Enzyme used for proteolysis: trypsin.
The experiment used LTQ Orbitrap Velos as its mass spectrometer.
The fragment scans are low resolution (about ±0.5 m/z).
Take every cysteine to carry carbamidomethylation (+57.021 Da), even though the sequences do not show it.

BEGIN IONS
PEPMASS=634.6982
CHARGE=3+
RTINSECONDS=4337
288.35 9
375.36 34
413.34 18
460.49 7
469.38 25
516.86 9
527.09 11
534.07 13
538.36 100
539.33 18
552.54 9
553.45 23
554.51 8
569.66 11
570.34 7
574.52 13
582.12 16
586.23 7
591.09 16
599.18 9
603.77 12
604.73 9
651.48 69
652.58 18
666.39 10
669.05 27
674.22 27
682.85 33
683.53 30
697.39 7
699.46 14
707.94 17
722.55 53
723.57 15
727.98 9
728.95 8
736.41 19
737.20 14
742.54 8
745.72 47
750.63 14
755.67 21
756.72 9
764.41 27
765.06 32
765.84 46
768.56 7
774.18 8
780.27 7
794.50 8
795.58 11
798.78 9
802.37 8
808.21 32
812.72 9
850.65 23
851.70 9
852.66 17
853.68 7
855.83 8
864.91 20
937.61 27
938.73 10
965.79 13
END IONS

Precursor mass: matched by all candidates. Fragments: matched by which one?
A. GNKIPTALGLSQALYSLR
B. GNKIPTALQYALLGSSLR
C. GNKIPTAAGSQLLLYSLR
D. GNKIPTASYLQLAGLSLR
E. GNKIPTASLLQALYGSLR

Choice A, GNKIPTALGLSQALYSLR. Match counts for b and y ions: 22 for A, 12 for B, 13 for C, 11 for D and 12 for E.

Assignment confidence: firm
What each peak is: 288.35 -> y_2 | 375.36 -> y_3 | 413.34 -> b_4 | 469.38 -> y_8++ | 527.09 -> b_11++ | 538.36 -> y_4 | 539.33 -> y_4 isotope | 582.12 -> b_12-H2O++ | 591.09 -> b_12++ | 651.48 -> y_5 | 652.58 -> y_5 isotope | 682.85 -> b_14++ | 722.55 -> y_6 | 723.57 -> y_6 isotope | 745.72 -> y_14++ | 755.67 -> b_15-H2O++ | 795.58 -> b_8 | 802.37 -> y_15++ | 808.21 -> b_16++ | 850.65 -> y_7 | 851.70 -> y_7 isotope | 852.66 -> b_9 | 853.68 -> b_9 isotope | 864.91 -> b_17++ | 937.61 -> y_8 | 938.73 -> y_8 isotope